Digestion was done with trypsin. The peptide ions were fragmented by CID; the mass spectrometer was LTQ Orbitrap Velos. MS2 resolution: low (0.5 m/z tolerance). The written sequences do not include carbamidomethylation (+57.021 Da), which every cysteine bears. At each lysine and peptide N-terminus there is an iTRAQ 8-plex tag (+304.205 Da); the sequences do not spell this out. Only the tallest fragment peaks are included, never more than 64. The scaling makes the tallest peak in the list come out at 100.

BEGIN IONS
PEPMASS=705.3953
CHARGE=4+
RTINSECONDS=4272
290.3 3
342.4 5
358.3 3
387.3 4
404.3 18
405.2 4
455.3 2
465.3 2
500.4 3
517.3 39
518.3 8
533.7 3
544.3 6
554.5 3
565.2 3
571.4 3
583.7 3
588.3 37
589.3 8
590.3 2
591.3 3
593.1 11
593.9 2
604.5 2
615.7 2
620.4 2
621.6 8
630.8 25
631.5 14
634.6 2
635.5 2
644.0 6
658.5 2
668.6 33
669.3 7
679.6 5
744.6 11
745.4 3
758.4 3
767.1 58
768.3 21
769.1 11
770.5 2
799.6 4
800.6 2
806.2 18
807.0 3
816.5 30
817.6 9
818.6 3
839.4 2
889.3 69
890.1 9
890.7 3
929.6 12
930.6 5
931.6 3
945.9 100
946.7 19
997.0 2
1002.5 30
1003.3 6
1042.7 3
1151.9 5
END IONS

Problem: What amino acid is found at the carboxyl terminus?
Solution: Arginine (R).

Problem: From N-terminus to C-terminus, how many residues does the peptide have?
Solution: The peptide is 19 residues long.

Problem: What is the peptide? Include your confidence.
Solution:
#1 KTLDDGFFPFIILDAINDR, probability 99%

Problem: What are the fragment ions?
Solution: 290.3 [y2]; 404.3 [y3]; 517.3 [y4]; 588.3 [y5]; 816.5 [y7]; 929.6 [y8]; 465.3 [y8++]; 1042.7 [y9]; 644.0 [y11++]; 767.1 [b8++]; 889.3 [b10++]; 945.9 [b11++]; 1002.5 [b12++]; 1151.9 [b15++]; 571.4 [y5-NH3]; 405.2 [y3 M+1]; 518.3 [y4 M+1]; 589.3 [y5 M+1]; 817.6 [y7 M+1]; 930.6 [y8 M+1]